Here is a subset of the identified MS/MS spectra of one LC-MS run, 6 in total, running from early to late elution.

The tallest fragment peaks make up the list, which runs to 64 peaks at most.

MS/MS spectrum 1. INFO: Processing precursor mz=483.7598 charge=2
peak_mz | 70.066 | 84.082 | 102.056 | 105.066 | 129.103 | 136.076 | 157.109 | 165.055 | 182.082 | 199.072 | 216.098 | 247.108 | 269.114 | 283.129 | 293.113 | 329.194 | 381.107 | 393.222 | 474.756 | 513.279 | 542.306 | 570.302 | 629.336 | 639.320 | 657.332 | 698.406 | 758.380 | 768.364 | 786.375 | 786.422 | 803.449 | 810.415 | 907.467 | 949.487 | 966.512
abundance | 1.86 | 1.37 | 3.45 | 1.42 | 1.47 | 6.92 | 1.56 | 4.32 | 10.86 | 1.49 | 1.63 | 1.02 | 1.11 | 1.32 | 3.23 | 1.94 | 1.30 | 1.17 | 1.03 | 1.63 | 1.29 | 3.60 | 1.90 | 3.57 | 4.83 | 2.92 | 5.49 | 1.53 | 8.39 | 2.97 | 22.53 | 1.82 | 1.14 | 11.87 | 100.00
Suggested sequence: RQIGSRSY
Confidence: probable
Error: +0.8 ppm
Backbone bonds with an ion: 4 of 7
Precursor neutral mass: 965.505 Da
Labelled peaks: 136.076 = imm. Y; 182.082 = y(1); 269.114 = y(2); 393.222 = b(7)++; 474.756 = precursor-H2O++; 542.306 = b(5); 698.406 = b(6); 810.415 = y(7); 966.512 = precursor
Likely interfering peptide: RTAPSGSEY (2+), giving 329.194 = b(3); 513.279 = b(5); 570.302 = b(6); 657.332 = b(7); 786.375 = b(8)

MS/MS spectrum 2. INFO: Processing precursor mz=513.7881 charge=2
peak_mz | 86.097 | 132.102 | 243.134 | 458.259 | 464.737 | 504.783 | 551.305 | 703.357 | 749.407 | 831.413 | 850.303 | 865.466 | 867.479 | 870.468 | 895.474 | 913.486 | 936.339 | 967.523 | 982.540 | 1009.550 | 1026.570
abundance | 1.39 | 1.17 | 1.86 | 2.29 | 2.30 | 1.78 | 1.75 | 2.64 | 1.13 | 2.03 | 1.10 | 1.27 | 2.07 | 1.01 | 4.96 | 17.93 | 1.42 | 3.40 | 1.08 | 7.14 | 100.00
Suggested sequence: RPRSAPTEL
Confidence: probable
Error: -0.1 ppm
Backbone bonds with an ion: 2 of 8
Precursor neutral mass: 1025.562 Da
Labelled peaks: 86.097 = imm. L/I; 132.102 = y(1); 243.134 = y(2)-H2O; 504.783 = precursor-H2O++; 551.305 = b(5)-NH3; 749.407 = b(7)-NH3; 867.479 = a(8); 870.468 = y(8); 895.474 = b(8); 1026.570 = precursor

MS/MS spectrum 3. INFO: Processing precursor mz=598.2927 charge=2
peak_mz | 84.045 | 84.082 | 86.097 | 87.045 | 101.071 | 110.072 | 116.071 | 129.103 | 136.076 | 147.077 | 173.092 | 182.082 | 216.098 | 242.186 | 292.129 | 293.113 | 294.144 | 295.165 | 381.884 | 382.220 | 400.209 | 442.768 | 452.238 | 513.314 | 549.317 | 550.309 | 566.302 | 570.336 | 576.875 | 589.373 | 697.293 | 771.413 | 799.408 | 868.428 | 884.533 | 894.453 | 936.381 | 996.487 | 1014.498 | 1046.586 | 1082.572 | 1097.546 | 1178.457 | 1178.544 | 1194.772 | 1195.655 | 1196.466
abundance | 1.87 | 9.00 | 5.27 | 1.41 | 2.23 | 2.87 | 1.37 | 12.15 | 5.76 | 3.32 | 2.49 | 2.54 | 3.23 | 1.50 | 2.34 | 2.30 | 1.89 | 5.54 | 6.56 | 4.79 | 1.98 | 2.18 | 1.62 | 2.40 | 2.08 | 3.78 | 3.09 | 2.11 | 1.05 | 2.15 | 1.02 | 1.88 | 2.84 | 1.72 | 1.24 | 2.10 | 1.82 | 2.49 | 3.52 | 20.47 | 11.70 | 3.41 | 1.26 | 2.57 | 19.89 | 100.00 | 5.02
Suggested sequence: KLQEYHSQY
Confidence: probable
Error: +3.3 ppm
Backbone bonds with an ion: 4 of 8
Precursor neutral mass: 1194.571 Da
Labelled peaks: 84.045 = imm. E-H2O; 84.082 = imm. K-NH3; 86.097 = imm. L/I; 101.071 = imm. Q; 110.072 = imm. H; 136.076 = imm. Y; 182.082 = y(1); 242.186 = b(2); 292.129 = y(2)-H2O; 293.113 = y(2)-NH3; 400.209 = b(6)++; 697.293 = y(5); 771.413 = a(6); 799.408 = b(6); 868.428 = b(7)-H2O; 936.381 = y(7)-H2O; 996.487 = b(8)-H2O; 1014.498 = b(8)

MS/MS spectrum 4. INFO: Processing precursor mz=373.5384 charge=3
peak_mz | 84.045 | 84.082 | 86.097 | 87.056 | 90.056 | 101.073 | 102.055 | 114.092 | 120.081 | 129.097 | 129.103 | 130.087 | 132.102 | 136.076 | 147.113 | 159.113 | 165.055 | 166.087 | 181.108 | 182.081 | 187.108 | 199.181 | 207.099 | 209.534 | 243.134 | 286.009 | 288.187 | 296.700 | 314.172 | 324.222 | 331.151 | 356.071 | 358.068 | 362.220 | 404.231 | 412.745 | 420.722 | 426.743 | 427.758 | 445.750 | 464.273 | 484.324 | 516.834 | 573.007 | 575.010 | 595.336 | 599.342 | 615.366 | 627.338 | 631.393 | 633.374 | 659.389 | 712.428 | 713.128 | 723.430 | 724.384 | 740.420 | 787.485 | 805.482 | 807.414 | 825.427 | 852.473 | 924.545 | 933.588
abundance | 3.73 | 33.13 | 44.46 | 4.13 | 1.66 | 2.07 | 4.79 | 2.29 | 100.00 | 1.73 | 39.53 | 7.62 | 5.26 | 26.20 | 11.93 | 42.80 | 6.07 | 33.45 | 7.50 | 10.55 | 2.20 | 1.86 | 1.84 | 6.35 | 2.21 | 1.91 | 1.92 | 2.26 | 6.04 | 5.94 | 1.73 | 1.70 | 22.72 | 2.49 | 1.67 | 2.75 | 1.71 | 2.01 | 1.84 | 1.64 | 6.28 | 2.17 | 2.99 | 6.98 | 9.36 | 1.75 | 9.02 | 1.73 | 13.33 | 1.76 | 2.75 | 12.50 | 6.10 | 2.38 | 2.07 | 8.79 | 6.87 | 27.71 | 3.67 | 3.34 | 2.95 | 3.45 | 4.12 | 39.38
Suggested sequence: KPRIPMETF
Confidence: probable
Error: -1.8 ppm
Backbone bonds with an ion: 4 of 8
Precursor neutral mass: 1117.593 Da
Labelled peaks: 84.045 = imm. E-H2O; 84.082 = imm. K-NH3; 86.097 = imm. L/I; 102.055 = imm. E; 120.081 = imm. F; 166.087 = y(1); 288.187 = b(5)-NH3++; 296.700 = b(5)++; 362.220 = b(6)++; 426.743 = b(7)++; 595.336 = internal PRIPM; 723.430 = b(6); 724.384 = internal PRIPME; 852.473 = b(7)

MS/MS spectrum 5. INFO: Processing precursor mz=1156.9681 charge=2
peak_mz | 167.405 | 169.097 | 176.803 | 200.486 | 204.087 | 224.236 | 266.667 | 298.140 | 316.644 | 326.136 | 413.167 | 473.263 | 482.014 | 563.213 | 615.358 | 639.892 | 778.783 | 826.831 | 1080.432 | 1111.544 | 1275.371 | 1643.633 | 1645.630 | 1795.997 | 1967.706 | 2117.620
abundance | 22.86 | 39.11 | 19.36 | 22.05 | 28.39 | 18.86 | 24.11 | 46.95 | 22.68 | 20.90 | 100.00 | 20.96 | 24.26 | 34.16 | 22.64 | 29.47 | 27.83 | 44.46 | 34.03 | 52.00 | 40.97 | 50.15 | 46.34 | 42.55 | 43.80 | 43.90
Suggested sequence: PAEDWAGLDEDEDAHVWEDN
Confidence: probable
Error: +3.2 ppm
Backbone bonds with an ion: 5 of 19
Precursor neutral mass: 2311.922 Da
Labelled peaks: 169.097 = b(2); 298.140 = b(3); 413.167 = b(4); 563.213 = y(4); 1643.633 = y(14)

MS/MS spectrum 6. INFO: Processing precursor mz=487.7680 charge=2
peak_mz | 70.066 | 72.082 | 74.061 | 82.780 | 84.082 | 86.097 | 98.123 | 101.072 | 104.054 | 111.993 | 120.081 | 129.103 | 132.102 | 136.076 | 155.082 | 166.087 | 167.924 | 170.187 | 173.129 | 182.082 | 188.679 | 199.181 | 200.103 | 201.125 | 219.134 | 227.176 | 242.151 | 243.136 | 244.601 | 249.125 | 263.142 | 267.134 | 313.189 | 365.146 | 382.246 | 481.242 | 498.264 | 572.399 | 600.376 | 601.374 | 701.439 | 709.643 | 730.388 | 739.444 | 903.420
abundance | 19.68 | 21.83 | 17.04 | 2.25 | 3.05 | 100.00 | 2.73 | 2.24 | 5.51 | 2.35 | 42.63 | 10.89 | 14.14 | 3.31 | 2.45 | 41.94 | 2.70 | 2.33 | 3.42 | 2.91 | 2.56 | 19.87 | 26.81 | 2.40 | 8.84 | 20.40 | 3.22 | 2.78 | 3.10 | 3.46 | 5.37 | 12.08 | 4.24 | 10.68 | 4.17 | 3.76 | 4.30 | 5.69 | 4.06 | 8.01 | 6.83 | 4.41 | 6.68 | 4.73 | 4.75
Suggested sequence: AQIQGPLTF
Confidence: secure
Error: -1.9 ppm
Backbone bonds with an ion: 5 of 8
Precursor neutral mass: 973.521 Da
Labelled peaks: 70.066 = imm. P; 74.061 = imm. T; 86.097 = imm. L/I; 101.072 = imm. Q; 120.081 = imm. F; 155.082 = internal GP; 166.087 = y(1); 200.103 = b(2); 242.151 = internal QI; 249.125 = y(2)-H2O; 267.134 = y(2); 313.189 = b(3); 481.242 = b(5)-NH3; 498.264 = b(5)

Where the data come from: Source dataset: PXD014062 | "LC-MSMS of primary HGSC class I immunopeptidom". Organism(s): Homo sapiens. Conditions of this sample: material: ovarian tumor tissue; clinical group: high-grade serous ovarian carcinoma; extract: MHC class I immunoprecipitated peptides (W6/32). The peptides were not produced by a protease digestion step. MS used: Q Exactive HF.